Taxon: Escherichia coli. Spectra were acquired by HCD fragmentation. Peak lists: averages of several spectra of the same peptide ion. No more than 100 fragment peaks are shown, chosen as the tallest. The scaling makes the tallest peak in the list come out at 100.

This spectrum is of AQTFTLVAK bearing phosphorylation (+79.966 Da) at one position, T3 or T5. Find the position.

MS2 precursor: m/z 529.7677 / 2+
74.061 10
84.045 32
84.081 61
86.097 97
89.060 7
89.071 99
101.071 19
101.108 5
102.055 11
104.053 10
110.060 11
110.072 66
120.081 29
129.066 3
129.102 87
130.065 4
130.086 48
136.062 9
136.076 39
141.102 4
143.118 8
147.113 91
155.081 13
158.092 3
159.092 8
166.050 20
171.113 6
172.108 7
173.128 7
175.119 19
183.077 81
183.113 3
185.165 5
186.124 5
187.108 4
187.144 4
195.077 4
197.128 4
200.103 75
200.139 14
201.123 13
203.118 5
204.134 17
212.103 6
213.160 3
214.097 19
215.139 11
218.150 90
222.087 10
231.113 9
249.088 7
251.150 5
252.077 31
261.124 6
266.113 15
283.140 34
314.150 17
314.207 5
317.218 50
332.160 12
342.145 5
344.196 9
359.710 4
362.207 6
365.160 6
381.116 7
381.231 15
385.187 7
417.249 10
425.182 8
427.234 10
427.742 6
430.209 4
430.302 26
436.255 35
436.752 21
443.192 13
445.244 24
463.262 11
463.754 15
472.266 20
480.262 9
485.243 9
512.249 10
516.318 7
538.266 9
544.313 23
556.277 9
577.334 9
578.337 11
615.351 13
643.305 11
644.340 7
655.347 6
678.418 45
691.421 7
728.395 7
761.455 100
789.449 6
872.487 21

The site is T3: AQT[Phospho]FTLVAK. Fits T3, not T5: b3 at 381.116 and y6 at 678.418.

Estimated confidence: 99%
Ions assigned: 147.113 y1 | 218.150 y2 | 317.218 y3 | 430.302 y4 | 678.418 y6 | 200.103 b2 | 381.116 b3 | 129.102 y1-H2O | 130.086 y1-NH3 | 200.139 y2-H2O | 201.123 y2-NH3 | 761.455 y7-H3PO4 | 381.231 y7-H3PO4^2 | 485.243 y8-H2O^2 | 183.077 b2-NH3 | 283.140 b3-H3PO4 | 644.340 b6-H3PO4 | 172.108 a2 | 143.118 internal VA-CO | 171.113 internal VA | 185.165 internal LV-CO | 187.144 internal TL-CO | 197.128 internal TL-H2O | 213.160 internal LV | 215.139 internal TL | 314.207 internal TLV | 344.196 internal FTL-H2O | 362.207 internal FTL | 74.061 imm(T) | 84.045 imm(Q-NH3) | 84.081 imm(K-NH3) | 86.097 imm(L/I) | 101.071 imm(Q) | 101.108 imm(K) | 120.081 imm(F)